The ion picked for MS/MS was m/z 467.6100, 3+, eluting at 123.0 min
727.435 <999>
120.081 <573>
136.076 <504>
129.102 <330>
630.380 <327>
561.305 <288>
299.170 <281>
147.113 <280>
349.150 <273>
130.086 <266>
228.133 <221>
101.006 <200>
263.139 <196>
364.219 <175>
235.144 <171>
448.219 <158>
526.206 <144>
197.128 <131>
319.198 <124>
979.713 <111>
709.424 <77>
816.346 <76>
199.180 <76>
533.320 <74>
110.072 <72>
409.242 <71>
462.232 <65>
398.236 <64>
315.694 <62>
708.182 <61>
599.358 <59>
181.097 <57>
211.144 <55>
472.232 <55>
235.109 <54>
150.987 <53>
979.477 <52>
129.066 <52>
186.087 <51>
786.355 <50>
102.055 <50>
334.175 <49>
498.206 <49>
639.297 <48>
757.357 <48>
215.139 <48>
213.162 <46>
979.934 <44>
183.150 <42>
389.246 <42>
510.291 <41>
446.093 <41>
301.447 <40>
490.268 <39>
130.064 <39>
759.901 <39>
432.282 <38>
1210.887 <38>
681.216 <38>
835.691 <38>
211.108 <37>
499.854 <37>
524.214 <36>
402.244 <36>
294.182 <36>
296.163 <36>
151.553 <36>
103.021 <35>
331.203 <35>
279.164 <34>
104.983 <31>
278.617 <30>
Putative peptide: YVINAIPPTLTAK
Match probability: 99%
PTMs: none | Formula: C66H109N15O18 | Error: +0.5 ppm | Explained intensity: 59% | Cleavages seen: 8 of 12 | Protein: Amine oxidase [flavin-containing] A (MAOA, P21397) | Location: 268-280 | Species: Homo sapiens | Measured neutral mass: 1399.808 Da | Order not fixed by the main ion series: Y1-V2, I3-N4, P8-T9, T11-A12
Ions assigned: 727.435 y7, 136.076 imm(Y), 129.102 y1-H2O, 630.380 y6, 561.305 b5, 299.170 internal-INA, 147.113 y1, 130.086 y1-NH3, 228.133 internal-IN, 263.139 b2, 364.219 y7++, 235.144 a2, 197.128 internal-TL-H2O, 319.198 y3, 709.424 y7-H2O, 409.242 internal-IPPT, 315.694 y6++, 211.144 internal-IP, 186.087 internal-NA, 215.139 internal-TL, 213.162 internal-VI, 183.150 internal-IP-CO, 510.291 internal-PPTLT, 490.268 b4, 432.282 y4, 296.163 internal-PPT

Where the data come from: Sample origin: Homo sapiens. Conditions of this sample: method: Q Exactive, LC-MS/MS. Enzymatic digestion was performed using trypsin. MS/MS fragmentation: HCD.